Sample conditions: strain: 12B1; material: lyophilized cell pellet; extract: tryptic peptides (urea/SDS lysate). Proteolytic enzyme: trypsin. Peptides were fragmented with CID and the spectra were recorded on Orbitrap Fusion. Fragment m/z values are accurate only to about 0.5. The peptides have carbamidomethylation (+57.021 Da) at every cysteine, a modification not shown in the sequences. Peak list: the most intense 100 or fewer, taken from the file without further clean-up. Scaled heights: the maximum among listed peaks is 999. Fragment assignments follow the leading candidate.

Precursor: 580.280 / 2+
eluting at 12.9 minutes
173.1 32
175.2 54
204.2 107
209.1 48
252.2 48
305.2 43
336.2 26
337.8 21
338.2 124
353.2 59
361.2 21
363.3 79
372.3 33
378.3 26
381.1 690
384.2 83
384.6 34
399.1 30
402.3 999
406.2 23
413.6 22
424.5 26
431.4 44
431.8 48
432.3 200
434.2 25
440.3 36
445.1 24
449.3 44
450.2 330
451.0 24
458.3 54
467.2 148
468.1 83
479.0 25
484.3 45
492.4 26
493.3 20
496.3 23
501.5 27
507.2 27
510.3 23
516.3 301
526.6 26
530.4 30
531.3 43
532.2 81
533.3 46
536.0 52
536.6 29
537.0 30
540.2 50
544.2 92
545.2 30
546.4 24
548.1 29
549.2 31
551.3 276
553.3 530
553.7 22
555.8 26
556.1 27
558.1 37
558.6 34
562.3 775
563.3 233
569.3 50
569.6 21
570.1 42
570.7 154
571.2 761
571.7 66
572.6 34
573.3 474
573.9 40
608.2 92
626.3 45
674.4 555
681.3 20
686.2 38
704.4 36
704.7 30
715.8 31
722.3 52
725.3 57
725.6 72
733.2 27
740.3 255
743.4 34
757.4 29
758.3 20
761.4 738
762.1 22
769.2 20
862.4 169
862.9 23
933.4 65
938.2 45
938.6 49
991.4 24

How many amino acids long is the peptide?
12 residues long.

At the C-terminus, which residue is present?
Lysine [K].

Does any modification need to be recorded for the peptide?
No.

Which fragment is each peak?
204.2: y2 +GK, 305.2: y3 +T, 402.3: y4 +P, 516.3: y5 +N, 573.3: y6 +G, 674.4: y7 +T, 761.4: y8 +S, 862.4: y9 +T, 933.4: y10 +A, 467.2: y10²⁺, 399.1: b4, 384.2: y4-H2O, 743.4: y8-H2O, 209.1: b2-H2O, 569.3: b6-H2O, 626.3: b7-H2O, 740.3: b8-H2O, 381.1: b4-H2O or y8²⁺, 571.2: precursor-H2O²⁺

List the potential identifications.
EPATSTGNPTGK - confident, 99%

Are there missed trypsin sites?
There are none.